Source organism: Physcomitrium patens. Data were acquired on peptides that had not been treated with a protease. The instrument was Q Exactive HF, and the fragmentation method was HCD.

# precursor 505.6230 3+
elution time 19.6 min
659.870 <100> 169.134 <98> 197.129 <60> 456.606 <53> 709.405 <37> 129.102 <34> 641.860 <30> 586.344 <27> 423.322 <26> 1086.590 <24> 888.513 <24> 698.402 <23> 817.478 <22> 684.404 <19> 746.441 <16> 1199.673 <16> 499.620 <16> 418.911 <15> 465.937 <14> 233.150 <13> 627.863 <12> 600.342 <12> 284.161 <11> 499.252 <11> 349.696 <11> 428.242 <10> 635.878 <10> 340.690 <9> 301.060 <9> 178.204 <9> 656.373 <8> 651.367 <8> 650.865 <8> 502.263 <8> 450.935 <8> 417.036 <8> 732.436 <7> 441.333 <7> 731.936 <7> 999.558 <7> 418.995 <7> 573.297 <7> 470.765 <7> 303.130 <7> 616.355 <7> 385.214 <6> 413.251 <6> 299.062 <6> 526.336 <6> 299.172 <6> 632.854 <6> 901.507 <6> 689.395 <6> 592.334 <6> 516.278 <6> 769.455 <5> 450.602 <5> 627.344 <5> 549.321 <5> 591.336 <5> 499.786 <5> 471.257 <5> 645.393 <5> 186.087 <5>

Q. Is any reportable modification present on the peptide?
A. No modification to report.

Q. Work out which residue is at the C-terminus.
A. Threonine (T).

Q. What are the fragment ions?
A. y2 +LT = 233.150, y7 = 645.393, y8 +T = 746.441, y9 +A = 817.478, y10 +A = 888.513, y14^2+ = 616.355, y15^2+ +S = 659.870, y16^2+ +V = 709.405, b2 +PV = 197.129, b3 +S = 284.161, b6 +SGA = 499.252, b7 +K = 627.344, b8^2+ +A = 349.696, b9^2+ +A = 385.214, b11^2+ +TK = 499.786, b12^2+ +V = 549.321, b15^2+ +GGA = 641.860, b16^2+ +L = 698.402, y15-18^2+ = 650.865, b8-18^2+ = 340.690, b15-18^2+ = 632.854, b16-18^2+ = 689.395, a2 = 169.134, a6 = 471.257, precursor-18^3+ = 499.620, internal-GGA = 186.087, internal-GGAL = 299.172, internal-SSGA = 303.130, y15-18^2+ isotope = 651.367

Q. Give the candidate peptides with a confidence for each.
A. PVSSGAKAATKVGGALT
Chance of being right: 0.99

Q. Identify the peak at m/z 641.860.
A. m/z 641.860 = b15^2+; the first 15 residues (PVSSGAKAATKVGGA), charge 2+.